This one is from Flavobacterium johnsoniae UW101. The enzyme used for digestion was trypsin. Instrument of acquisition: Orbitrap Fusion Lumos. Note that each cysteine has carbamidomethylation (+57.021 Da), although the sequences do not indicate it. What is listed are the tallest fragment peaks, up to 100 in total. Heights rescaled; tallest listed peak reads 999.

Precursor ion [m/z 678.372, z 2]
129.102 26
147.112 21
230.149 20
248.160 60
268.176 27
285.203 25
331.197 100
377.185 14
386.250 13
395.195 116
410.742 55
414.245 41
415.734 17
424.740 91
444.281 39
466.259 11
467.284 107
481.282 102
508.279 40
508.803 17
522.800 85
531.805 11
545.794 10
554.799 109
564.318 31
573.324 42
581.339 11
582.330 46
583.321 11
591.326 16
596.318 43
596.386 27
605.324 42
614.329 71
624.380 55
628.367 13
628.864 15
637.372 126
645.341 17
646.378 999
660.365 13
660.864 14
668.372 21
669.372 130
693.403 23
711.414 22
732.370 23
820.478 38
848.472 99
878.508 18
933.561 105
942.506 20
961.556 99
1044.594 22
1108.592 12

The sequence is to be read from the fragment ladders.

Precursor m/z = 678.372, charge = 2+, neutral mass = 1354.729 Da.

Reading from the C-terminal end, the y series starts at water plus a proton (19.018):
y1 147.112: +128.094 = K
y2 248.160: +101.048 = T
y3 395.195: +147.035 = M(+15.99)
y4 508.279: +113.084 = L/I
y5 645.341: +137.062 = H
y6 732.370: +87.029 = S
y8 942.506: +210.136 = tentatively L/I + P, order unknown
Gap between the last y ion and the whole peptide (MH+): 413.23 = an unresolved gap

b-ion series, N-terminus onward, starting at 1.007 (a proton):
b2 285.203: +284.196 = tentatively K + R, order unknown
b3 414.245: +129.042 = E
b5 624.380: +210.135 = tentatively L/I + P, order unknown
b6 711.414: +87.034 = S
b7 848.472: +137.058 = H
b8 961.556: +113.084 = L/I
b9 1108.592: +147.036 = M(+15.99)
The last b ion falls 229.13 short of MH+ minus water, which corresponds to tentatively K + T, order unknown

That gives <gap 284.196>E<gap 210.135>SHLM[Oxidation]TK; these steps do not settle the rest. Read L as L or I.

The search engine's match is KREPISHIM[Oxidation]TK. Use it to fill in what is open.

Gap 284.196 -> KR (284.196)
Gap 210.135 -> PI (210.137)
Whole peptide: calculated 1354.739 Da, measured 1354.729.

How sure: 0.99
Marked peaks: 646.378: precursor-CH4SO²⁺; 669.372: precursor-H2O²⁺; 395.195: y3; 554.799: b9²⁺; 933.561: a8; 481.282: b8²⁺; 331.197: y3-CH4SO; 961.556: b8; 848.472: b7; 424.740: b7²⁺; 614.329: y10²⁺; 248.160: y2; 624.380: b5; 582.330: y10-CH4SO²⁺; 596.318: b10-H2O²⁺; 605.324: b10²⁺; 414.245: b3; 508.279: y4; 444.281: y4-CH4SO; 820.478: a7; 596.386: a5; 268.176: b2-NH3; 129.102: y1-H2O; 285.203: b2; 732.370: y6; 693.403: b6-H2O; 711.414: b6; 1044.594: b9-CH4SO; 147.112: y1; 668.372: y6-CH4SO; 942.506: y8; 230.149: y2-H2O; 878.508: y8-CH4SO; 415.734: b7-H2O²⁺; 645.341: y5; 377.185: y3-H2O; 386.250: a3; 1108.592: b9; 581.339: y5-CH4SO; 545.794: b9-H2O²⁺